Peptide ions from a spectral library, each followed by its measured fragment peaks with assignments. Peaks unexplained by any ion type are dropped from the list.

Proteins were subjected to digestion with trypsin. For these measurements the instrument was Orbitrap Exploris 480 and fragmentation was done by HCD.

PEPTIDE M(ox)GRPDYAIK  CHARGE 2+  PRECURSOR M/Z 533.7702
129.102 100 y1-H2O
130.086 41 y1-NH3
136.076 16 Imm-Y
147.113 66 y1
260.197 20 y2
368.658 7 b6²⁺
404.175 12 b7²⁺
494.298 12 y4
501.772 84 precursor-CH4SO²⁺
509.243 8 b5-CH4SO
573.244 20 b5
736.307 17 b6
743.348 20 b7-CH4SO
779.346 12 a7
807.345 72 b7
856.429 18 b8-CH4SO
892.434 18 a8
920.430 34 b8
Chance of being right: 99%